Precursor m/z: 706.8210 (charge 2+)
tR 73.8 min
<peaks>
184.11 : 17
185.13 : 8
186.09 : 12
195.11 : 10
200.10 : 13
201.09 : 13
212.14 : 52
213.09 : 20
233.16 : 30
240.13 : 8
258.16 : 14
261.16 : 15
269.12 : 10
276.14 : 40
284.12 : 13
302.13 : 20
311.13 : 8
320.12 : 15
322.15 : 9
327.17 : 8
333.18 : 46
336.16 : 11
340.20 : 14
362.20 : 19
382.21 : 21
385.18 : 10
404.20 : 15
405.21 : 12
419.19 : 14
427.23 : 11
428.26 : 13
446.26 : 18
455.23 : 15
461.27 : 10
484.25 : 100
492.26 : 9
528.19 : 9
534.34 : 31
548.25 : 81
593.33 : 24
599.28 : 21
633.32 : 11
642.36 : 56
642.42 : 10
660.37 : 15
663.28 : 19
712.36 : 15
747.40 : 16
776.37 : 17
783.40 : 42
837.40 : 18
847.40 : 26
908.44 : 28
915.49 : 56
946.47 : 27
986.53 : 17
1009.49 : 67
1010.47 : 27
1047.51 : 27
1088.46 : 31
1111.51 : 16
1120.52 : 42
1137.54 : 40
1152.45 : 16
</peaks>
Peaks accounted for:
322.15,y(2) +M(ox)R
548.25,y(4) +PE
663.28,y(5) +D
776.37,y(6) +L
847.40,y(7) +A
1010.47,y(8) +Y
1111.51,y(9) +T
302.13,b(3) +TAE
258.16,y(2)-CH4SO
484.25,y(4)-CH4SO
599.28,y(5)-CH4SO
712.36,y(6)-CH4SO
783.40,y(7)-CH4SO
946.47,y(8)-CH4SO
1047.51,y(9)-CH4SO
284.12,b(3)-H2O
385.18,b(4)-H2O
Potential peptides:
* TAETYALDPEM(ox)R (confidence 0.99)
Modified residues: oxidation on M11; Chemical formula: C59H93N15O23S; Calculated monoisotopic mass: 1411.6289 Da; Intensity explained: 33%; Cleavages seen: 7 of 11; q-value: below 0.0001; Protein: magnesium chelatase (bchH-3, H2VFJ9)

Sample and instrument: Sample from Chlorobaculum tepidum TLS. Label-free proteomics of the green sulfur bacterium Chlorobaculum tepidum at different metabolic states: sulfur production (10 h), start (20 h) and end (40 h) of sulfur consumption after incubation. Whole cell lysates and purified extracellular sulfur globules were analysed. Recorded for this sample: material: whole cell lysate; time: 40 hours post incubation. The sample was digested using trypsin. For these spectra the fragmentation method was HCD.